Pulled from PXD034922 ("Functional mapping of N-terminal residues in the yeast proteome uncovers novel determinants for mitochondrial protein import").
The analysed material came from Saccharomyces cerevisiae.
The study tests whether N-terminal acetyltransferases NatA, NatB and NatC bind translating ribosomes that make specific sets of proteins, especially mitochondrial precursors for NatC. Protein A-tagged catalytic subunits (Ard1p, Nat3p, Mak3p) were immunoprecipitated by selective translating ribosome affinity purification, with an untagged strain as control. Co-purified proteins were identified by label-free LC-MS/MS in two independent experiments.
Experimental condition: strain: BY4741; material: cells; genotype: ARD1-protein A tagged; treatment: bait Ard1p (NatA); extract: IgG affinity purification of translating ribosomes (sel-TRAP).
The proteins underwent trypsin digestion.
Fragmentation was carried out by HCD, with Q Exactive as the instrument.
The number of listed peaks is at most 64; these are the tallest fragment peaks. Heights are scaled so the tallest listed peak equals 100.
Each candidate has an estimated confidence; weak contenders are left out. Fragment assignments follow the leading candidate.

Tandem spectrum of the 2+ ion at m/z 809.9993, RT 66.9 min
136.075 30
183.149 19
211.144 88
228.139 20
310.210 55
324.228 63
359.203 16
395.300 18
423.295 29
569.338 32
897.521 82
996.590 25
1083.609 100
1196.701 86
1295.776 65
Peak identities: 359.20 y3+; 569.34 y5+; 897.52 y8+; 996.59 y9+; 1083.61 y10+; 1196.70 y11+; 1295.78 y12+; 211.14 b2+; 324.23 b3+; 423.30 b4+; 183.15 a2+; 395.30 a4+; 310.21 internal-PIV
Proposed sequence: LPIVLSVSQLPLPSR
ID confidence: 0.99
Mods: none
Calculated monoisotopic mass: 1617.9818 Da
Share of listed intensity explained: 93%
Taxon: Saccharomyces cerevisiae